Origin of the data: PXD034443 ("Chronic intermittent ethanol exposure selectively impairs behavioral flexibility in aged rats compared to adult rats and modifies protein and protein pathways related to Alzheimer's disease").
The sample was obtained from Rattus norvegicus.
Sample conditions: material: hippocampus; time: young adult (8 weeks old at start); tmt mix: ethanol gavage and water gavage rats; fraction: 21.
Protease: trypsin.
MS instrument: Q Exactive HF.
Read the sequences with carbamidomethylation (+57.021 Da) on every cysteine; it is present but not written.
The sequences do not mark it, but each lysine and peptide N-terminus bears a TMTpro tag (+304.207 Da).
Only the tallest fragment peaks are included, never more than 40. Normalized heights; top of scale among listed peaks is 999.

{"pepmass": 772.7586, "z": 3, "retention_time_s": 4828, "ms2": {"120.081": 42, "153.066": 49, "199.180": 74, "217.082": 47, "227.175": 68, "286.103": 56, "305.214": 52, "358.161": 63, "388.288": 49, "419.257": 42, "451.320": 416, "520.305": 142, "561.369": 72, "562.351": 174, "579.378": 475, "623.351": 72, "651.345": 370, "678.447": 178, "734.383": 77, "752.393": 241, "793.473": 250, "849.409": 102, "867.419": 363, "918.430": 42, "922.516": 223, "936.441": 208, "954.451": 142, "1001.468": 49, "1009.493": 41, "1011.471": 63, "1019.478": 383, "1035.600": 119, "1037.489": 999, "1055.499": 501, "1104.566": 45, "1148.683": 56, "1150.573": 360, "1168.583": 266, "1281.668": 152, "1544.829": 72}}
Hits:
1. NTMTDSTILLEDVQK (high)
Chemical formula: C87[13C]14H172N20[15N]4O34S | Monoisotopic mass: 2315.2540 Da | Share of listed intensity explained: 88% | Taxon: Rattus norvegicus
Identified fragments:
1037.49 → b7-H2O
1055.50 → b7
579.38 → y2
451.32 → y1
651.35 → b3
867.42 → b5
1150.57 → b8-H2O
1168.58 → b8
793.47 → y4
752.39 → b4
922.52 → y5
936.44 → b6-H2O
678.45 → y3
562.35 → y2-NH3
1281.67 → b9
520.31 → b2
954.45 → b6
1035.60 → y6
849.41 → b5-H2O
734.38 → b4-H2O
199.18 → int. IL-CO
561.37 → y2-H2O
623.35 → a3
227.18 → int. IL
358.16 → int. LED
1148.68 → y7
305.21 → intact tag
217.08 → int. TD
419.26 → b1